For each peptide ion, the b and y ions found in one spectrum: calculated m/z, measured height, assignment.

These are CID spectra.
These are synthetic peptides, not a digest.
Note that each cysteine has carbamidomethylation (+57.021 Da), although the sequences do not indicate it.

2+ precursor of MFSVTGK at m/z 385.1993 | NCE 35
BEGIN PEAKS
204.134|1 [y2],
279.116|41 [b2],
305.182|3 [y3],
366.148|3 [b3],
404.250|4 [y4],
491.282|100 [y5],
638.351|53 [y6]
END PEAKS

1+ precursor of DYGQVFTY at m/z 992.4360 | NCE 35
BEGIN PEAKS
336.119|2 [b3],
430.197|3 [y3],
464.178|15 [b4],
529.266|11 [y4],
563.246|67 [b5],
657.324|2 [y5],
710.314|77 [b6],
714.346|7 [y6],
811.362|100 [b7]
END PEAKS

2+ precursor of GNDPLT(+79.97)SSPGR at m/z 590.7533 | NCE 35
BEGIN PEAKS
172.072|2 [b2],
175.119|19 [y1],
232.140|4 [y2],
252.132|4 [y5^2],
287.099|18 [b3],
329.193|100 [y3],
342.639|4 [y6^2],
384.151|7 [b4],
399.181|77 [y7^2],
416.225|68 [y4],
447.708|100 [y8^2],
497.235|26 [b5],
503.257|33 [y5],
505.221|78 [y9^2],
562.243|82 [y10^2],
678.249|2 [b6],
684.271|19 [y6],
765.281|12 [b7],
797.355|8 [y7],
852.313|26 [b8],
894.408|38 [y8],
949.366|3 [b9],
1006.388|16 [b10],
1009.435|7 [y9]
END PEAKS

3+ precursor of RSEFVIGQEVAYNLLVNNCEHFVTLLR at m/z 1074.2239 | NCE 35
BEGIN PEAKS
366.706|2 [b6^2],
373.183|5 [b3],
374.739|2 [y6^2],
395.216|3 [b7^2],
401.287|8 [y3],
443.269|5 [y7^2],
459.246|8 [b8^2],
502.335|29 [y4],
520.251|5 [b4],
523.767|7 [b9^2],
573.301|13 [b10^2],
587.805|6 [y9^2],
601.403|21 [y5],
608.820|10 [b11^2],
619.320|22 [b5],
644.827|15 [y10^2],
690.351|13 [b12^2],
701.848|15 [y11^2],
732.404|39 [b6],
747.373|19 [b13^2],
748.472|50 [y6],
751.383|27 [y12^2],
789.425|16 [b7],
803.915|82 [b14^2],
807.925|14 [y13^2],
860.457|14 [b15^2],
864.467|19 [y14^2],
885.531|36 [y7],
917.484|21 [b8],
921.488|29 [y15^2],
967.013|15 [b17^2],
1003.020|19 [y16^2],
1014.573|25 [y8],
1024.034|20 [b18^2],
1038.538|47 [y17^2],
1046.526|52 [b9],
1088.073|6 [y18^2],
1104.049|12 [b19^2],
1145.595|44 [b10],
1152.594|7 [y19^2],
1168.571|6 [b20^2],
1174.604|23 [y9],
1216.632|40 [b11],
1237.100|16 [b21^2],
1245.134|11 [y21^2],
1288.647|49 [y10],
1301.676|15 [y22^2],
1310.634|15 [b22^2],
1351.210|6 [y23^2],
1360.168|56 [b23^2],
1379.695|37 [b12],
1402.690|100 [y11],
1424.744|8 [y24^2],
1467.234|29 [b25^2],
1493.738|18 [b13],
1501.758|40 [y12],
1523.776|48 [b26^2],
1532.782|9 [y26^2],
1606.822|17 [b14],
1614.842|29 [y13],
1719.906|15 [b15],
1727.926|5 [y14],
1818.975|17 [b16],
1841.969|5 [y15],
1933.018|3 [b17]
END PEAKS

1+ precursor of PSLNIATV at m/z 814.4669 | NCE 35
BEGIN PEAKS
298.176|5 [b3],
412.219|49 [b4],
517.298|3 [y5],
525.303|100 [b5],
596.340|91 [b6],
630.382|4 [y6],
697.388|62 [b7]
END PEAKS

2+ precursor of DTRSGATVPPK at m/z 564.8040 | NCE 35
BEGIN PEAKS
244.166|6 [y2],
341.218|37 [y3],
440.287|1 [y4],
443.225|1 [b9^2],
507.291|100 [y10^2],
689.321|2 [b7],
756.425|1 [y8],
788.390|44 [b8],
885.442|1 [b9]
END PEAKS

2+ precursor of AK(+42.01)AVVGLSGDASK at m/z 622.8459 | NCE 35
BEGIN PEAKS
234.145|2 [y2],
242.150|27 [b2],
305.182|3 [y3],
313.187|45 [b3],
341.218|8 [b7^2],
412.255|41 [b4],
413.245|4 [b9^2],
420.209|3 [y4],
466.756|3 [y10^2],
477.230|18 [y5],
511.324|48 [b5],
564.262|35 [y6],
568.345|9 [b6],
587.327|4 [y12^2],
677.346|12 [y7],
681.429|23 [b7],
734.368|100 [y8],
768.461|12 [b8],
825.483|2 [b9],
833.436|82 [y9],
932.505|45 [y10],
940.510|3 [b10],
1003.542|74 [y11],
1011.547|4 [b11],
1098.579|3 [b12]
END PEAKS

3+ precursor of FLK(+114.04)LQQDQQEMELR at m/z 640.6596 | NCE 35
BEGIN PEAKS
261.160|10 [b2],
288.203|14 [y2],
372.724|3 [b5^2],
403.197|3 [y6^2],
417.246|13 [y3],
436.753|2 [b6^2],
467.227|7 [y7^2],
494.267|13 [b7^2],
503.298|27 [b3],
524.740|6 [y8^2],
548.286|25 [y4],
558.296|15 [b8^2],
588.769|19 [y9^2],
616.382|15 [b4],
622.325|13 [b9^2],
652.799|6 [y10^2],
677.329|27 [y5],
686.846|13 [b10^2],
709.341|34 [y11^2],
744.440|15 [b5],
752.367|5 [b11^2],
805.387|20 [y6],
816.888|4 [b12^2],
830.410|100 [y12^2],
872.499|8 [b6],
873.430|13 [b13^2],
886.952|4 [y13^2],
933.446|5 [y7],
987.526|8 [b7],
1048.473|5 [y8],
1115.584|2 [b8],
1176.531|1 [y9]
END PEAKS

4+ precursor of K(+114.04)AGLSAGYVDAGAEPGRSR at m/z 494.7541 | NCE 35
BEGIN PEAKS
286.667|3 [y5^2],
314.182|1 [b2],
321.682|4 [b6^2],
339.169|2 [y10^3],
350.193|6 [b7^2],
351.188|3 [y6^2],
371.204|1 [b3],
372.191|23 [y11^3],
386.707|7 [y7^2],
415.217|66 [y8^2],
418.252|4 [y3],
426.546|15 [y12^3],
431.725|27 [b8^2],
445.553|21 [y13^3],
450.736|24 [y9^2],
469.232|7 [y14^3],
475.274|8 [y4],
481.259|64 [b9^2],
484.288|4 [b4],
508.249|100 [y10^2],
535.938|2 [y16^3],
538.772|18 [b10^2],
554.945|1 [y17^3],
557.784|49 [y11^2],
571.320|9 [b5],
572.326|3 [y5],
574.291|26 [b11^2],
578.624|2 [y18^3],
602.801|4 [b12^2],
639.315|13 [y12^2],
642.357|11 [b6],
667.826|24 [y13^2],
699.378|8 [b7],
703.345|3 [y14^2],
746.861|2 [y15^2],
862.442|12 [b8]
END PEAKS

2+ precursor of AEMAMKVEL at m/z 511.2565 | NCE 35
BEGIN PEAKS
201.087|49 [b2],
244.658|2 [y4^2],
261.145|9 [y2],
331.654|3 [b6^2],
332.127|23 [b3],
345.696|3 [y6^2],
360.213|9 [y3],
381.188|3 [b7^2],
403.165|31 [b4],
411.217|53 [y7^2],
445.709|38 [b8^2],
475.738|6 [y8^2],
488.308|44 [y4],
534.205|20 [b5],
619.348|52 [y5],
662.300|10 [b6],
690.385|71 [y6],
761.368|37 [b7],
821.426|100 [y7],
890.411|65 [b8]
END PEAKS

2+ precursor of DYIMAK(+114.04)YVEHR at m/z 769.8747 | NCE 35
BEGIN PEAKS
279.098|30 [b2],
312.178|51 [y2],
392.182|33 [b3],
441.220|46 [y3],
473.249|11 [y6^2],
500.234|2 [b7^2],
508.767|25 [y7^2],
523.222|10 [b4],
540.289|39 [y4],
549.768|3 [b8^2],
574.287|83 [y8^2],
594.259|12 [b5],
630.830|72 [y9^2],
682.819|2 [b10^2],
703.352|100 [y5],
712.361|39 [y10^2],
836.397|23 [b6],
945.490|72 [y6],
999.460|10 [b7],
1016.527|84 [y7],
1098.529|16 [b8],
1147.568|64 [y8],
1227.571|13 [b9],
1260.652|6 [y9],
1364.630|21 [b10]
END PEAKS

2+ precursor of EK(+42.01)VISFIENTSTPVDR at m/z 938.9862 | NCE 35
BEGIN PEAKS
290.146|3 [y2],
300.155|3 [b2],
399.224|8 [b3],
486.267|100 [y4],
494.771|1 [b8^2],
512.308|6 [b4],
587.315|26 [y5],
599.340|3 [b5],
674.347|24 [y6],
739.878|2 [y13^2],
746.408|8 [b6],
775.394|16 [y7],
859.492|14 [b7],
874.465|1 [y15^2],
889.437|25 [y8],
988.535|8 [b8],
1018.480|45 [y9],
1102.578|6 [b9],
1131.564|30 [y10],
1203.626|16 [b10],
1278.632|21 [y11],
1290.658|7 [b11],
1365.664|44 [y12],
1391.705|23 [b12],
1478.749|21 [y13],
1577.817|9 [y14],
1587.826|4 [b14],
1702.853|3 [b15]
END PEAKS

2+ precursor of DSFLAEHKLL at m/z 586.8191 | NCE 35
BEGIN PEAKS
203.066|2 [b2],
245.186|9 [y2],
350.135|17 [b3],
355.713|2 [y6^2],
373.281|11 [y3],
400.682|4 [b7^2],
412.255|7 [y7^2],
463.219|19 [b4],
464.730|10 [b8^2],
485.790|21 [y8^2],
510.340|16 [y4],
521.272|100 [b9^2],
529.306|30 [y9^2],
534.256|9 [b5],
639.382|11 [y5],
663.298|7 [b6],
710.420|37 [y6],
800.357|10 [b7],
823.504|20 [y7],
928.452|31 [b8],
970.572|4 [y8],
1041.536|4 [b9]
END PEAKS